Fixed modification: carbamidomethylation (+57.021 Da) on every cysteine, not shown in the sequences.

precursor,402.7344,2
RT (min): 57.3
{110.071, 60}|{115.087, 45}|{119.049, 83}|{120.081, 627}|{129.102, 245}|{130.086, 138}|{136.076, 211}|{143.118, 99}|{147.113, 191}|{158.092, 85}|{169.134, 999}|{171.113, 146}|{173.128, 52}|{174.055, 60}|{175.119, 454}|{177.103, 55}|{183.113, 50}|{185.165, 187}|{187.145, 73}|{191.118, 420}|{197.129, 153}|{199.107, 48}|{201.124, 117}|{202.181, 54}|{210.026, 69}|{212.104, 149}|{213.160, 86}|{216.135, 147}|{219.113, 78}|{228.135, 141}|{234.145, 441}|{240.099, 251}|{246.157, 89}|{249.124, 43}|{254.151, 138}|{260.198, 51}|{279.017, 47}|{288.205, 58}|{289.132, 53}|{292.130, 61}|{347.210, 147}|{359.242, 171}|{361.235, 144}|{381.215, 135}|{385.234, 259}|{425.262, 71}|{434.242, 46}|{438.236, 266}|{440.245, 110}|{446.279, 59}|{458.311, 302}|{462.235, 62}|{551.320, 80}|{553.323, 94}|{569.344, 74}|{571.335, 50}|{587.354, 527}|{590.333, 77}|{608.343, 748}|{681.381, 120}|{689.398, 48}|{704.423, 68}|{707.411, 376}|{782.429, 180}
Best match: PVGLGFSK
Match confidence: confident, 99%
PTMs: none | Error: +0.1 ppm | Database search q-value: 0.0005 | Organism: Mycobacterium tuberculosis | Observed mass: 803.454 Da | Stretches of unproven order: none
Matched peaks:
{110.071, 60} <unknown>|{115.087, 45} <unknown>|{119.049, 83} <unknown>|{120.081, 627} <imm F>|{129.102, 245} <y1-H2O>|{130.086, 138} <y1-NH3>|{136.076, 211} <unknown>|{143.118, 99} <internal GL-CO>|{147.113, 191} <y1>|{158.092, 85} <unknown>|{169.134, 999} <a2>|{171.113, 146} <internal GL>|{173.128, 52} <unknown>|{174.055, 60} <unknown>|{175.119, 454} <unknown>|{177.103, 55} <unknown>|{183.113, 50} <unknown>|{185.165, 187} <unknown>|{187.145, 73} <unknown>|{191.118, 420} <unknown>|{197.129, 153} <b2>|{199.107, 48} <unknown>|{201.124, 117} <unknown>|{202.181, 54} <unknown>|{210.026, 69} <unknown>|{212.104, 149} <unknown>|{213.160, 86} <unknown>|{216.135, 147} <y2-H2O>|{219.113, 78} <unknown>|{228.135, 141} <internal GLG>|{234.145, 441} <y2>|{240.099, 251} <unknown>|{246.157, 89} <unknown>|{249.124, 43} <unknown>|{254.151, 138} <b3>|{260.198, 51} <unknown>|{279.017, 47} <unknown>|{288.205, 58} <unknown>|{289.132, 53} <unknown>|{292.130, 61} <internal GFS>|{347.210, 147} <unknown>|{359.242, 171} <unknown>|{361.235, 144} <unknown>|{381.215, 135} <y3>|{385.234, 259} <unknown>|{425.262, 71} <unknown>|{434.242, 46} <unknown>|{438.236, 266} <y4>|{440.245, 110} <unknown>|{446.279, 59} <unknown>|{458.311, 302} <unknown>|{462.235, 62} <unknown>|{551.320, 80} <y5>|{553.323, 94} <unknown>|{569.344, 74} <unknown>|{571.335, 50} <unknown>|{587.354, 527} <unknown>|{590.333, 77} <y6-H2O>|{608.343, 748} <y6>|{681.381, 120} <unknown>|{689.398, 48} <y7-H2O>|{704.423, 68} <unknown>|{707.411, 376} <y7>|{782.429, 180} <unknown>

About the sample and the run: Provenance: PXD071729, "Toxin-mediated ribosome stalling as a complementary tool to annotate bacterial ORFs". Derived from Mycobacterium tuberculosis H37Rv. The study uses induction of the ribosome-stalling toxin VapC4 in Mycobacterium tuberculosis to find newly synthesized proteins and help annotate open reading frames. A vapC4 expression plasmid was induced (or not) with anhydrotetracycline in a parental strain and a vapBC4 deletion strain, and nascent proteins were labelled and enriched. Enzyme: trypsin. Source instrument: Orbitrap Eclipse.